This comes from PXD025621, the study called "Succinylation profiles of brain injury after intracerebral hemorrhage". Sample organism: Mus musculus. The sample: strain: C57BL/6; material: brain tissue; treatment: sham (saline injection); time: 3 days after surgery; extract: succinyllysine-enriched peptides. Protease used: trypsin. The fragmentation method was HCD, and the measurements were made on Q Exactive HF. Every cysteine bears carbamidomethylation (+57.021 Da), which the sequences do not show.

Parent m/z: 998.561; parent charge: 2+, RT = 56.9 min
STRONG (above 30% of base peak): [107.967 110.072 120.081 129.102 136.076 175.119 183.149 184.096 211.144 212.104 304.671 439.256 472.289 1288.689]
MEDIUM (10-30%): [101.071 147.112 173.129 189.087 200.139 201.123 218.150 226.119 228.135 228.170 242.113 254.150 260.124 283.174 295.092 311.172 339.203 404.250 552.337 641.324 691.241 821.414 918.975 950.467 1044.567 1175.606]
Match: GVPIK[+100.0160]IIMEAIQQASVAK [40%]
Measured neutral mass: 1995.107 Da
Ions assigned: 101.071 = imm(Q), 129.102 = a2+, 147.112 = y1+, 200.139 = y2-H2O+, 201.123 = y2-NH3+, 218.150 = y2+, 254.150 = b3+, 404.250 = y4+, 439.256 = int. PIK[+100.0160], 552.337 = int. PIK[+100.0160]I, 1044.567 = y10+, 1175.606 = y11+, 1288.689 = y12+